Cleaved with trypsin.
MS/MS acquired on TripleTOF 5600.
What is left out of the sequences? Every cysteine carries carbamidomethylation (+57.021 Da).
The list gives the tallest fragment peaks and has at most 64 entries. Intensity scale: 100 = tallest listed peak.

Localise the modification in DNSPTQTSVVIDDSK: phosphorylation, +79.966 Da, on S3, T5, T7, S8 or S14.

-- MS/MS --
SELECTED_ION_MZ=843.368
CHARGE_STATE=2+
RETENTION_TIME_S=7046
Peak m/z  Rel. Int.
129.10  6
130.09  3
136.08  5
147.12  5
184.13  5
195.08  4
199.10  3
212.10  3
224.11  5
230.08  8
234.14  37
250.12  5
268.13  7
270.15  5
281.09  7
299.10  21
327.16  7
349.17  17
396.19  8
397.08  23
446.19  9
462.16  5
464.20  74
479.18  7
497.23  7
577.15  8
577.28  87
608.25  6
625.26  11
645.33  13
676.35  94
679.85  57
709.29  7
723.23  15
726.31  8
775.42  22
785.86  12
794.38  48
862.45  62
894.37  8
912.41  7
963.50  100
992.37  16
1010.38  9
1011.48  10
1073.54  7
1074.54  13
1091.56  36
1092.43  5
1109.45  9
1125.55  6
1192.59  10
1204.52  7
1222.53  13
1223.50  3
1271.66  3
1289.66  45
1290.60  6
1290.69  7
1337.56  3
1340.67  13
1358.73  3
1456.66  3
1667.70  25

Site = S3; peptide = DNS(ph)PTQTSVVIDDSK. Modification at S3 explains b(3) at 397.08, y(12)^2 at 645.33 and y(12) at 1289.66; modification at T5 does not. ion(s): y(9) at 963.50, y(10) at 1091.56 and y(12) at 1289.66 | fits: S3 | does not fit: T7. The signal assigned to y(8) at 862.45, y(9) at 963.50 and y(12) at 1289.66 is compatible with S3 and not with S8.

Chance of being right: 0.99
Matched peaks:
  129.10 y(1)-18
  130.09 y(1)-17
  230.08 b(2)
  234.14 y(2)
  299.10 b(3)-98
  349.17 y(3)
  397.08 b(3)
  446.19 y(4)-18
  464.20 y(4)
  577.28 y(5)
  625.26 b(6)-98
  645.33 y(12)^2
  676.35 y(6)
  679.85 y(13)-98^2
  723.23 b(6)
  726.31 b(7)-98
  775.42 y(7)
  785.86 y(14)^2
  794.38 p-98^2
  862.45 y(8)
  912.41 b(9)-98
  963.50 y(9)
  992.37 b(9)-18
  1010.38 b(9)
  1011.48 b(10)-98
  1073.54 y(10)-18
  1074.54 y(10)-17
  1091.56 y(10)
  1092.43 b(10)-17
  1109.45 b(10)
  1192.59 y(11)
  1204.52 b(11)-18
  1222.53 b(11)
  1289.66 y(12)
  1337.56 b(12)
  1456.66 y(13)